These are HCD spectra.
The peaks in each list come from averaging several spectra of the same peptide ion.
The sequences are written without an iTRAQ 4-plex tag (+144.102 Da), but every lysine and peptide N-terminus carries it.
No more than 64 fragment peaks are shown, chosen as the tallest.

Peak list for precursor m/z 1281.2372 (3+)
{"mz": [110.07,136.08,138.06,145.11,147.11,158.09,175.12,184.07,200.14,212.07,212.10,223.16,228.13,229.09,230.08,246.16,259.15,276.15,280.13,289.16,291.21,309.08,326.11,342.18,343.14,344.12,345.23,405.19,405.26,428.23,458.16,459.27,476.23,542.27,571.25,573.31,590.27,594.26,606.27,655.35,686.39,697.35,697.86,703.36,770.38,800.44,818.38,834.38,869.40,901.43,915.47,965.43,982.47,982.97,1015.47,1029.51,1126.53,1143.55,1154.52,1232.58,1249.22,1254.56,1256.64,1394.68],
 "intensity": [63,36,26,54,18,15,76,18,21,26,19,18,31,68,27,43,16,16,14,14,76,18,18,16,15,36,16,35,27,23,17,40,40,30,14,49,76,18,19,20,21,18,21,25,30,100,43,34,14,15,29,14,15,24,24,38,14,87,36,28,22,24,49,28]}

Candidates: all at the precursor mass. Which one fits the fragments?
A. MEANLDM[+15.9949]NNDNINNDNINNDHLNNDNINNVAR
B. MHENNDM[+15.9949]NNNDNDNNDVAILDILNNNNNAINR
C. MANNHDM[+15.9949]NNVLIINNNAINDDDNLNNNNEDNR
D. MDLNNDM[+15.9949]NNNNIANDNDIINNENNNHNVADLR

A (MEANLDM[+15.9949]NNDNINNDNINNDHLNNDNINNVAR).

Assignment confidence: very high, 99%
Annotation:
  110.07 imm H
  145.11 intact tag
  158.09 y1-NH3
  175.12 y1
  200.14 int. NL-CO
  228.13 int. NL
  229.09 int. NN
  230.08 int. ND
  246.16 y2
  276.15 b1
  342.18 int. NIN
  344.12 int. NND
  345.23 y3
  405.19 b2
  458.16 int. NNDN
  459.27 y4
  476.23 b3
  573.31 y5
  590.27 b4
  686.39 y6
  697.35 y12++
  697.86 y12++ 13C
  703.36 b5
  800.44 y7
  818.38 b6
  901.43 b7-CH4SO
  915.47 y8
  965.43 b7
  982.47 y17++
  982.97 y17++ 13C
  1015.47 b8-CH4SO
  1029.51 y9
  1126.53 y10-NH3
  1143.55 y10
  1256.64 y11